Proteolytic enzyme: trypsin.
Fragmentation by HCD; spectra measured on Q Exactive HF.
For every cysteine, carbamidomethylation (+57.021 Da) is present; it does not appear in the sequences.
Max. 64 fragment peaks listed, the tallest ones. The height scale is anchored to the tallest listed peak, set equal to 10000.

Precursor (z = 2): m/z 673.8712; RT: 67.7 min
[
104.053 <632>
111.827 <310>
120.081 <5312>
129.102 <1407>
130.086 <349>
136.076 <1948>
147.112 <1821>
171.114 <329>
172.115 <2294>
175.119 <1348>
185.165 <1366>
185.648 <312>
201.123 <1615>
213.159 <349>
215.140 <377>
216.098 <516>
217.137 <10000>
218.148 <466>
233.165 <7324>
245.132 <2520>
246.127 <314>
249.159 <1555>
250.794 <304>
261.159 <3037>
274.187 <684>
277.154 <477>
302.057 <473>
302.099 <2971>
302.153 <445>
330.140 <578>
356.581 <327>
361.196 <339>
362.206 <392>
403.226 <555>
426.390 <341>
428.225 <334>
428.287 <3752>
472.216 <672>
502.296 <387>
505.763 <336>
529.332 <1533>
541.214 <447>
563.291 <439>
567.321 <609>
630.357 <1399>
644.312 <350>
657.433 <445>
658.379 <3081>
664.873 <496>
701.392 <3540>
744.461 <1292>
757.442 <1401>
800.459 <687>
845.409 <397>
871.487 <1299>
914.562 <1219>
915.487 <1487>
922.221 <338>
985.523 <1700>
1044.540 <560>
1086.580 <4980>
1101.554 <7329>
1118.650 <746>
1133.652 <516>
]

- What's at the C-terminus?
  That is lysine (K).

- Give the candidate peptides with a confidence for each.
    FITNNVETPLAK (confidence 99%)

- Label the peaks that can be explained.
  y1 = 147.112 | y2 = 218.148 | y4 = 428.287 | y5 = 529.332 | y6 = 658.379 | y7 = 757.442 | y8 = 871.487 | y9 = 985.523 | y10 = 1086.580 | b2 = 261.159 | b3 = 362.206 | y1-H2O = 129.102 | y1-NH3 = 130.086 | y2-NH3 = 201.123 | a2 = 233.165 | int IT = 215.140 | int TN = 216.098 | int TNN = 330.140 | immonium F = 120.081
Another precursor seems to contribute: MIGEDVAQVEVR, 2+, precursor 673.34. Ions: y1 = 175.119 | b2 = 245.132 | y2 = 274.187 | b3 = 302.153 | y3 = 403.226 | y4 = 502.296 | y5 = 630.357 | y6 = 701.392 | y7 = 800.459 | y8 = 915.487 | y10 = 1101.554